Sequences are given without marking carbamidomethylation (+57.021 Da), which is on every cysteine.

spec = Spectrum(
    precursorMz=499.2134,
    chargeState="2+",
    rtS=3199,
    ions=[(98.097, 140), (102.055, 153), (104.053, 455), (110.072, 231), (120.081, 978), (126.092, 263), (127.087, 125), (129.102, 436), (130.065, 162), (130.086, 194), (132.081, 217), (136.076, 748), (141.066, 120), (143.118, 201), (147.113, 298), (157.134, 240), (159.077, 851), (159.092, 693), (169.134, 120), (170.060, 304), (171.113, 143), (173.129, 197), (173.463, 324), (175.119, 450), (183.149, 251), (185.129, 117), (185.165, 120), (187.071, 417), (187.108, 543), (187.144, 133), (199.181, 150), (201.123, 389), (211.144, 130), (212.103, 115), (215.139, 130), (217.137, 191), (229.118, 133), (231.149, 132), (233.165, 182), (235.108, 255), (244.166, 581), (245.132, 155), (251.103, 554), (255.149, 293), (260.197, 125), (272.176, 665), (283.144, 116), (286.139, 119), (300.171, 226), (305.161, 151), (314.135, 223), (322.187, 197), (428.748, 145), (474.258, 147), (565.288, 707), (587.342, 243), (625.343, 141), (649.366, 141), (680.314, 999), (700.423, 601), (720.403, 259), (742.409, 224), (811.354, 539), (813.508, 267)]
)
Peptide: DAMDGWFR (0.99)
Formula: C44H60N12O13S
Mass error: -0.1 ppm
Share of listed intensity explained: 34%
Backbone bonds with an ion: 5 of 7
Observed mass: 996.412 Da
Labelled peaks: 104.053: imm M, 120.081: imm F, 159.077: a2, 159.092: imm W, 175.119: y1, 187.071: b2, 283.144: y4^2+, 305.161: y2-17, 322.187: y2, 565.288: y4, 680.314: y5, 811.354: y6

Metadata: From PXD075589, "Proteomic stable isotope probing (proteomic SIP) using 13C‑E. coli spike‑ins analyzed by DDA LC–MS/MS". Digestion: trypsin. Setup: Orbitrap Fusion, HCD.